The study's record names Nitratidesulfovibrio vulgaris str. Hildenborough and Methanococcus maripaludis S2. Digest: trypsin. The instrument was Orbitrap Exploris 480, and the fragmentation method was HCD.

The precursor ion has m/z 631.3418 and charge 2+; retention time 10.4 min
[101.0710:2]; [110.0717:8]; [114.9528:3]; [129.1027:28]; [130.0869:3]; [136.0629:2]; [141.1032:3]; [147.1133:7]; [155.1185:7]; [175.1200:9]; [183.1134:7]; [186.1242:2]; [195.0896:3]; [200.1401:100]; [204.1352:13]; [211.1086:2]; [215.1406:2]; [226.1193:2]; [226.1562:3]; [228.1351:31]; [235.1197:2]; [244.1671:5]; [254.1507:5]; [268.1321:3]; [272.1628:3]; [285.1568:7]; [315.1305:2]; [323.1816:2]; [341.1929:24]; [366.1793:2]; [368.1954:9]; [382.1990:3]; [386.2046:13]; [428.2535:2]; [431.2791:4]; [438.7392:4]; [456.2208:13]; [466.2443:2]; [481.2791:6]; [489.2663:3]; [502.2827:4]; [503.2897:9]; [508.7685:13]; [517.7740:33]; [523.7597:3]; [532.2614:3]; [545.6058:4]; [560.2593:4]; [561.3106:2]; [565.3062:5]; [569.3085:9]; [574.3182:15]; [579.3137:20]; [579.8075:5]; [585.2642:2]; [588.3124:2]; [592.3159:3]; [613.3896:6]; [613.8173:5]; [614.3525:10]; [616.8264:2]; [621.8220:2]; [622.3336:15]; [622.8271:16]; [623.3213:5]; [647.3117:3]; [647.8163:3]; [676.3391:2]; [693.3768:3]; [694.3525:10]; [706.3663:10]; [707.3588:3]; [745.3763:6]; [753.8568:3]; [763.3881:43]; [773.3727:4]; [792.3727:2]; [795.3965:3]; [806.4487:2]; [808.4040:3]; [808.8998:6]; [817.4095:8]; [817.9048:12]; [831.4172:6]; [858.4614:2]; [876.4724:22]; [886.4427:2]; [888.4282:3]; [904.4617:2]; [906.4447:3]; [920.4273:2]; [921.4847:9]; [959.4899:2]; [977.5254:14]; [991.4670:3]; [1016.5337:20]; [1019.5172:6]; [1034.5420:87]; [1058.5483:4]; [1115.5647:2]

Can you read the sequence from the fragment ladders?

Charge 2+ and m/z 631.3418 put the neutral mass of the precursor at 1260.669 Da.

y series read C-terminus first; origin at water plus a proton (19.018):
y1 147.1133: +128.0955 = K
y2 204.1352: +57.0219 = G
y3 341.1929: +137.0577 = H
y4 456.2208: +115.0279 = D
y5 569.3085: +113.0877 = L/I
y6 706.3663: +137.0578 = H
y7 763.3881: +57.0218 = G
y8 876.4724: +113.0843 = L/I
y9 977.5254: +101.0530 = T
y10 1034.5420: +57.0166 = G
Gap between the last y ion and the whole peptide (MH+): 227.13 = a gap, perhaps A + R, or L/I + N, or Q + V

b series read N-terminus first; origin at a proton (1.007):
b2 228.1351: +227.1278 = a gap, perhaps A + R, or L/I + N, or Q + V
b3 285.1568: +57.0217 = G
b4 386.2046: +101.0478 = T
b(n) 693.3768: +307.1722 = a gap, not read here
b(n) 806.4487: +113.0719 = L/I
b(n) 921.4847: +115.0360 = D
b(n) 1058.5483: +137.0636 = H
b(n) 1115.5647: +57.0164 = G
MH+ - H2O - last b ion: 128.10 = K

From these steps alone: [227.1278]GTLGHLDHGK. I and L are not distinguished.

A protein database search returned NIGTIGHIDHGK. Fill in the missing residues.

- NI: calculated 227.127, observed 227.1278
Its calculated mass is 1260.657 Da, and the precursor gives 1260.669.

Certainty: 99%
Annotation:
imm H 110.0717
y1-H2O 129.1027
y1-NH3 130.0869
y1 147.1133
y2-H2O 186.1242
internal-GH 195.0896
a2 200.1401
y2 204.1352
b2-NH3 211.1086
internal-TI 215.1406
b2 228.1351
internal-IGT-H2O 254.1507
b3-NH3 268.1321
internal-IGT 272.1628
b3 285.1568
y3-H2O 323.1816
y3 341.1929
internal-HID 366.1793
b4-H2O 368.1954
y7^2+ 382.1990
b4 386.2046
y8^2+ 438.7392
y4 456.2208
b5-H2O 481.2791
y9^2+ 489.2663
y10-H2O^2+ 508.7685
y10^2+ 517.7740
y11-H2O^2+ 565.3062
y5 569.3085
y11^2+ 574.3182
precursor-H2O^2+ 622.3336
precursor-NH3^2+ 622.8271
b7-NH3 676.3391
b7 693.3768
y6 706.3663
y7-H2O 745.3763
y7 763.3881
b8 806.4487
y8-H2O 858.4614
y8 876.4724
b9-NH3 904.4617
b9 921.4847
y9 977.5254
y10-H2O 1016.5337
y10 1034.5420
b10 1058.5483
b11 1115.5647